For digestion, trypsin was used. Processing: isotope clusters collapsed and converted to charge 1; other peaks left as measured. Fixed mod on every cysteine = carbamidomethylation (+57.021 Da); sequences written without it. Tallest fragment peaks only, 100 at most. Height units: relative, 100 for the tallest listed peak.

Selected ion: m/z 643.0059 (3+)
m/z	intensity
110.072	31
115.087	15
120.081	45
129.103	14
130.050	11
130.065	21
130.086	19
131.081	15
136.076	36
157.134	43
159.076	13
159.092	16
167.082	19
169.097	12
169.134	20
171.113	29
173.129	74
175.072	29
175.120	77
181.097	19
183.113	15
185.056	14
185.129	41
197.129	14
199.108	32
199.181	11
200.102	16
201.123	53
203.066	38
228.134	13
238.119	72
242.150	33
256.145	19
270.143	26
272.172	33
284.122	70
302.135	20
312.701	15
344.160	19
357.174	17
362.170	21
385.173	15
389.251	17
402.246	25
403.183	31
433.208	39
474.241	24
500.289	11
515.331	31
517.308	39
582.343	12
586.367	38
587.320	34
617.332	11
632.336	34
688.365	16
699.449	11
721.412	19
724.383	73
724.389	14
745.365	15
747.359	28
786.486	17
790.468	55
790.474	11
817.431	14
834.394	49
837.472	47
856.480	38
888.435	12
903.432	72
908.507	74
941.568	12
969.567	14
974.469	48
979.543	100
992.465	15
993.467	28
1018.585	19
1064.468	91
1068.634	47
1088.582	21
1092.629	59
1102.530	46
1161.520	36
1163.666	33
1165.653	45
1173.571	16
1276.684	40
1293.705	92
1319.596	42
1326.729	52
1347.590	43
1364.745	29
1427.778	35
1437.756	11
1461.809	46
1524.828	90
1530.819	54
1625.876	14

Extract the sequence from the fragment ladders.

The precursor has m/z 643.0059 and charge 3+, which gives a neutral mass of 1925.996 Da.

Series: y; read from: C-terminus; start: water plus a proton (19.018):
y1 175.120: +156.102 = R
y? 474.241: +299.121 = a stretch that the mass alone does not identify
y? 724.383: +250.142 = a mass that would fit H + L/I
y? 837.472: +113.089 = L/I
y? 908.507: +71.035 = A
y? 979.543: +71.036 = A
y? 1092.629: +113.086 = L/I
y? 1163.666: +71.037 = A
y? 1326.729: +163.063 = Y
y? 1427.778: +101.049 = T
y? 1524.828: +97.050 = P
y? 1625.876: +101.048 = T
Last y ion to whole peptide (MH+): 301.13 = a stretch that the mass alone does not identify

The b ladder begins at 1.007 (a proton) and is read from the N-terminus:
b2 203.066: +202.059 = a mass that would fit A + M, or D + S
b3 302.135: +99.069 = V
b4 403.183: +101.048 = T

From these steps alone: [202.059 Da]VTPTYALAAL[250.142 Da][299.121 Da]R. Leu and Ile weigh the same, so both are written L.

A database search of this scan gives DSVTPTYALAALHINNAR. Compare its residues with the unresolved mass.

DS weighs 202.059, for the gap of 202.059.
HI weighs 250.143, for the gap of 250.142.
NNA weighs 299.123, for the gap of 299.121.
Total: 1925.996 Da calculated, 1925.996 Da from the precursor.

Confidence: confident, 99%
Assigned peaks: 110.072 [imm(H)], 136.076 [imm(Y)], 175.072 [a2], 175.120 [y1], 185.056 [b2-H2O], 203.066 [b2], 284.122 [b3-H2O], 302.135 [b3], 344.160 [int(PTY-H2O)], 362.170 [int(PTY)], 385.173 [b4-H2O], 403.183 [b4], 433.208 [int(PTYA)], 474.241 [y4], 617.332 [int(PTYALA)], 724.383 [y6], 837.472 [y7], 908.507 [y8], 979.543 [y9], 1092.629 [y10], 1163.666 [y11], 1326.729 [y12], 1427.778 [y13], 1524.828 [y14], 1625.876 [y15]